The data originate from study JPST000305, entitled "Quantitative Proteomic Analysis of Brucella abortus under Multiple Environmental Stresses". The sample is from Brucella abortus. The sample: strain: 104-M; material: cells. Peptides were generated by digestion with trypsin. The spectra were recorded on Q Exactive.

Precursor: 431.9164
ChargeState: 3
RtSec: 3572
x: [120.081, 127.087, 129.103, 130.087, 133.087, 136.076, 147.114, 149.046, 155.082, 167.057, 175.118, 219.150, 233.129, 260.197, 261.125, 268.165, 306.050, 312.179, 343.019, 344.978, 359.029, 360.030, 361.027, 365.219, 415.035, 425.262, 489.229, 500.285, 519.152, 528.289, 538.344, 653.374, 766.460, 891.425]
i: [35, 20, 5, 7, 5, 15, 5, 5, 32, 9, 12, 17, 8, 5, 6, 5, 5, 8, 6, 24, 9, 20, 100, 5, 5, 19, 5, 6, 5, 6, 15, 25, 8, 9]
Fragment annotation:
- a2, 127.087
- imm. Y, 136.076
- b2, 155.082
- y1, 175.118
- b3, 268.165
- y2, 312.179
- b4, 365.219
- y3, 425.262
- y4, 538.344
- y5, 653.374
- y6, 766.460
Possible identities:
1. PGLPYLDIIHR (prob. 99%)
Elemental formula: C61H96N16O15
Matched intensity: 35%
Neutral mass: 1292.727 Da
Stretches of unproven order: P1-G2